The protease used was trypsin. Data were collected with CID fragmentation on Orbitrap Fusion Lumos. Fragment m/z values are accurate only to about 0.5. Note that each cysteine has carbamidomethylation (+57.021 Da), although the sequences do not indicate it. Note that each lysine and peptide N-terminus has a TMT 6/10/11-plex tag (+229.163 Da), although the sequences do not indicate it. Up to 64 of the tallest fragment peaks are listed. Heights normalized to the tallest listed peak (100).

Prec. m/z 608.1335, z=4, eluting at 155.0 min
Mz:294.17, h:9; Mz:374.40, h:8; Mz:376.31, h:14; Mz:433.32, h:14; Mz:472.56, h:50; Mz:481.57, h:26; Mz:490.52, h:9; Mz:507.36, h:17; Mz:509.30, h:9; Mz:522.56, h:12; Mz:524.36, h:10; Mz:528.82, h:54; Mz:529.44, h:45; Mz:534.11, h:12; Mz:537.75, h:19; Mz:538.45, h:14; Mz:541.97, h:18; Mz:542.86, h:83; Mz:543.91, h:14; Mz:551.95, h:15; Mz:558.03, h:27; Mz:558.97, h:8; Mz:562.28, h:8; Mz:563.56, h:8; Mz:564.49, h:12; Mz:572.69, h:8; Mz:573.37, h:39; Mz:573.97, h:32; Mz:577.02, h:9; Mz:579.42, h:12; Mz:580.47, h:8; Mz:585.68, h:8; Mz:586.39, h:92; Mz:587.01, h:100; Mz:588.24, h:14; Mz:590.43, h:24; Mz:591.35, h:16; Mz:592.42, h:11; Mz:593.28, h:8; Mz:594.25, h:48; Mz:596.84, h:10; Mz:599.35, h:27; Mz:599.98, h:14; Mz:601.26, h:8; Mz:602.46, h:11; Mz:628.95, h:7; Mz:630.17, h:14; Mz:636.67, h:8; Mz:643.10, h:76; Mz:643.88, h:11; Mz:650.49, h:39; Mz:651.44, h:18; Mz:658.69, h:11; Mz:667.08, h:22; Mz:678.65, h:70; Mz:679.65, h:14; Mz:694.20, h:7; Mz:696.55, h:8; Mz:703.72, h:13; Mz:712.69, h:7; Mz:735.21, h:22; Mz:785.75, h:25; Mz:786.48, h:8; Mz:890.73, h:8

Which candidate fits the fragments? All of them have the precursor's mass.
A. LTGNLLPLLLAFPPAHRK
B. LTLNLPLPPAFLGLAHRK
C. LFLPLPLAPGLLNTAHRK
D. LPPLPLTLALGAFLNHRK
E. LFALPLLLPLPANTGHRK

D: LPPLPLTLALGAFLNHRK. Match counts for b and y ions: 4 for A, 4 for B, 7 for C, 15 for D and 4 for E.

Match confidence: almost certain, 99%
Labelled peaks: 376.31 y1, 522.56 y6++, 558.03 y7++, 586.39 y8++, 643.10 y9++, 678.65 y10++, 735.21 y11++, 785.75 y12++, 890.73 y14++, 594.25 y14+++, 696.55 y17+++, 650.49 b4, 374.40 b5++, 573.37 b9++, 630.17 b10++, 658.69 b11++, 694.20 b12++, 509.30 a3, 651.44 b4 M+1